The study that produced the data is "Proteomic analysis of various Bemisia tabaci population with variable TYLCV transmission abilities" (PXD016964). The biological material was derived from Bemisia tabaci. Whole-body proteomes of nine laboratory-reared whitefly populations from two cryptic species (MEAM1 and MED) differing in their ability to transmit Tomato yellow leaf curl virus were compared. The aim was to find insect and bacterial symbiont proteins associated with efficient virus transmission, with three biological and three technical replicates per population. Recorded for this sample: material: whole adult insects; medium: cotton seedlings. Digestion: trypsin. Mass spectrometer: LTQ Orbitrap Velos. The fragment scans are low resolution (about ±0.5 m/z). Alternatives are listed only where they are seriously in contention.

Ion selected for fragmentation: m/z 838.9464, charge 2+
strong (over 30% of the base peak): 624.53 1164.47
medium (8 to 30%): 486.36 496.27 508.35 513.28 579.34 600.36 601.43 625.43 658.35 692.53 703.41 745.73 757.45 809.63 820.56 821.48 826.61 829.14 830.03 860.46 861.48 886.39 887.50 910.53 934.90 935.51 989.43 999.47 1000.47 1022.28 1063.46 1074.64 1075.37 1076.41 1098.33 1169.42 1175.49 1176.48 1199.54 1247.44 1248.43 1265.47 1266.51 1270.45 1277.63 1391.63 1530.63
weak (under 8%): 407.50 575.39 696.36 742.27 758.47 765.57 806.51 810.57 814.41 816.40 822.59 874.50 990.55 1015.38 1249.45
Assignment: GEVNITQDQLATFLK
P(correct): 99%
Other contenders: nothing close
Modified residues: none
Elemental formula: C74H121N19O25
Theoretical neutral mass: 1675.8781 Da
Precursor error: +0.1 ppm
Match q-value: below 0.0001
Organism: Bemisia tabaci
Order not fixed by the main ion series: G1-V3, F13-L14
Peak assignments:
y10	1164.47
y8	935.51
y9	1063.46
y7	820.56
y4	508.35
b11	1169.42
y5	579.34
b5	513.28
y11	1277.63
b5-NH3	496.27
b10	1098.33
b14	1530.63
b12	1270.45
y6	692.53
y12	1391.63
y3	407.50
y12++	696.36
b7	742.27